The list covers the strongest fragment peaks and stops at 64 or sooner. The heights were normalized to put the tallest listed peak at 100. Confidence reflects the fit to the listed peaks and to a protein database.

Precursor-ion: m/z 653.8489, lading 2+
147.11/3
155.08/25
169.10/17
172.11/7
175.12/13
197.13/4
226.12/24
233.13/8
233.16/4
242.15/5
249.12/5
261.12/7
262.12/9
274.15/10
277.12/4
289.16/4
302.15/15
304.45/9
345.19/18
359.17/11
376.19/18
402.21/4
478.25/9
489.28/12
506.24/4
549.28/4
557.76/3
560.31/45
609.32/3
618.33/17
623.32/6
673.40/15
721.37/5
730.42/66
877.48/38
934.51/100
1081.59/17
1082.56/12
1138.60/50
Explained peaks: 155.08 (internal PG); 169.10 (b2); 175.12 (y1); 226.12 (b3); 242.15 (internal GIA); 289.16 (y3); 302.15 (internal PGF); 359.17 (y4-NH3); 376.19 (y4); 489.28 (y5); 506.24 (internal PGFGF); 560.31 (y6); 609.32 (y13-H2O++); 618.33 (y13++); 673.40 (y7); 730.42 (y8); 877.48 (y9); 934.51 (y10); 1081.59 (y11); 1138.60 (y12)
Possible peptides:
1) APGFGFGIAISGGR (99%)
Molecular formula: C60H91N17O16
Calculated mass: 1305.6830 Da
Error: +0.2 ppm
Bond coverage: 12 of 13
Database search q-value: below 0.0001
Protein: Tight junction protein 1 (TJP1, Q07157)
Protein positions: 29-42
Taxon: Homo sapiens
Measured neutral mass: 1305.683 Da
Stretches of unproven order: none

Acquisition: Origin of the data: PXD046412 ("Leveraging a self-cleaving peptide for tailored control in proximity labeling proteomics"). This sample is of Homo sapiens origin. Conditions of this sample: material: cells; extract: streptavidin pull-down of biotinylated proteins. Cleavage enzyme: trypsin. The mass spectrometer was Q Exactive HF. Processing: isotope clusters collapsed and converted to charge 1; other peaks left as measured.